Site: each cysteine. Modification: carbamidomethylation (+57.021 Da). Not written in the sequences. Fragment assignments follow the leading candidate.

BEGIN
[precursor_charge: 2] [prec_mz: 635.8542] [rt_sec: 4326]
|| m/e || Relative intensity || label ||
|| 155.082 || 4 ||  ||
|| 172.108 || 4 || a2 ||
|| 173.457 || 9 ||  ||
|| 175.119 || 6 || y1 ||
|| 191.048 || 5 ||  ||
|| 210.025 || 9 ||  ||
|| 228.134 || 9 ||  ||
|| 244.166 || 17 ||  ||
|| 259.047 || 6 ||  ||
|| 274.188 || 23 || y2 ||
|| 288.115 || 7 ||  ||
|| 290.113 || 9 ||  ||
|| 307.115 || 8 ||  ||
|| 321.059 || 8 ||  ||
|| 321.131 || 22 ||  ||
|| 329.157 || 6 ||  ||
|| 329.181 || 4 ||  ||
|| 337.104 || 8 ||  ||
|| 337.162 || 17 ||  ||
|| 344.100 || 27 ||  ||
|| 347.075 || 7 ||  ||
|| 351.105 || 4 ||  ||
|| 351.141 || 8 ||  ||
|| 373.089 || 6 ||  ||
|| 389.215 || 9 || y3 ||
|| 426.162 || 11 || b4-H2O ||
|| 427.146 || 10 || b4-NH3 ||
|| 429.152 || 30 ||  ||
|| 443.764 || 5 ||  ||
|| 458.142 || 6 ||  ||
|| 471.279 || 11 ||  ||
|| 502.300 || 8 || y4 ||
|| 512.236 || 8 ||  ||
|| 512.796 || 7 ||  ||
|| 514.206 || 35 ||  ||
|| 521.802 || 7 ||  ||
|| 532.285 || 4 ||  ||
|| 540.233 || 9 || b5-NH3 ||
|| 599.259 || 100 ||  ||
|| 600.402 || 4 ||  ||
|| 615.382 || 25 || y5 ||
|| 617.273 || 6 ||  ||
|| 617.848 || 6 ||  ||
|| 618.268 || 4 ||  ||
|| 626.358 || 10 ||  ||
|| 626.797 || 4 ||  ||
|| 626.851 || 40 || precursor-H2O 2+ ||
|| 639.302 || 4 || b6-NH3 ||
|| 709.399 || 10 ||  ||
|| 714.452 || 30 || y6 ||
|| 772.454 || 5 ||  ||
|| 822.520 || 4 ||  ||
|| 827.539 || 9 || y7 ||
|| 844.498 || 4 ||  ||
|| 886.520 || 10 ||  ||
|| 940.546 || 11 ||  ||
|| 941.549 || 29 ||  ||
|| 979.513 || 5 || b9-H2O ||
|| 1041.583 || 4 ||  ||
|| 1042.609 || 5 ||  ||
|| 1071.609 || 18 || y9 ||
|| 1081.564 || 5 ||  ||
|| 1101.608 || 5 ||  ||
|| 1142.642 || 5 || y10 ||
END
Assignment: QAEDIVLLDVR
ID confidence: high, 99%
Molecular formula: C55H95N15O19; Matched intensity: 29%; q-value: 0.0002; Species: Dehalococcoides mccartyi; Neutral mass: 1269.694 Da; Residues whose order the peaks leave open: E3-D4

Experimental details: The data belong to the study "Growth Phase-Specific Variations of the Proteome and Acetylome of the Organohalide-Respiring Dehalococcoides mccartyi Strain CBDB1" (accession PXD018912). Source species: Dehalococcoides mccartyi CBDB1. Sample conditions: strain: CBDB1; material: cells; medium: carbonate-buffered synthetic medium with acetate, hydrogen and 1,2,3-trichlorobenzene. The protease here was trypsin.